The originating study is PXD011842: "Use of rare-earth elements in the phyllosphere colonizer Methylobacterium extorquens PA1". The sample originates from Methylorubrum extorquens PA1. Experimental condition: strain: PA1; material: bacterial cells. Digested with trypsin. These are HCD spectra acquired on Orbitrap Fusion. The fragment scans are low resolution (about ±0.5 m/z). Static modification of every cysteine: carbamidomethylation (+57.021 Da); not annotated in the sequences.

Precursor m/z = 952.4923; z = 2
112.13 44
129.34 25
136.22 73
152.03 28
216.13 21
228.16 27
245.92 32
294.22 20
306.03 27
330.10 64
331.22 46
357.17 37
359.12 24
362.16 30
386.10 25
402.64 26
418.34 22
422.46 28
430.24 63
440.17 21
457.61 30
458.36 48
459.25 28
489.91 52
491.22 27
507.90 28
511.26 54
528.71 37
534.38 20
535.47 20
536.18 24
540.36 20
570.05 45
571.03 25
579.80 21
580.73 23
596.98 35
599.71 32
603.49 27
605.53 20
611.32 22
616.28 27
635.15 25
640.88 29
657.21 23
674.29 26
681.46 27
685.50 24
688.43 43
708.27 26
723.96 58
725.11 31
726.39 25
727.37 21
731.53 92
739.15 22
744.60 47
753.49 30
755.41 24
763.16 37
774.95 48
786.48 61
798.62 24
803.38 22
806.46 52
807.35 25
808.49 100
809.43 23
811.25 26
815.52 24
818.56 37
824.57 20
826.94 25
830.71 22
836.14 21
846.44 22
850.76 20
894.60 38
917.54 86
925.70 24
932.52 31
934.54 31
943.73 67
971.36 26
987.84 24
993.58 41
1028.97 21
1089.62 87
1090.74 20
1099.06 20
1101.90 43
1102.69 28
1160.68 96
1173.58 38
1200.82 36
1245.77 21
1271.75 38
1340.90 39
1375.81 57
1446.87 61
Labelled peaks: [(362.16, "y4"), (603.49, "y6"), (731.53, "y8"), (846.44, "y9"), (917.54, "y10"), (1089.62, "y12"), (1160.68, "y13"), (1375.81, "y15"), (688.43, "y15 2+"), (1446.87, "y16"), (723.96, "y16 2+"), (458.36, "b5"), (616.28, "b7"), (744.60, "b8"), (815.52, "b9"), (1173.58, "b13"), (228.16, "b3-H2O"), (726.39, "b8-H2O"), (943.73, "parent-H2O 2+"), (1090.74, "y12 isotope")]
Candidate peptides: {"TSGLVASQAGDADGAIKGSAK": 0.99}
Modifications: none; Formula: C78H134N24O31; Calculated mass: 1902.9647 Da; Intensity explained: 28%; Bonds covered: 10 of 20; Neutral mass: 1902.970 Da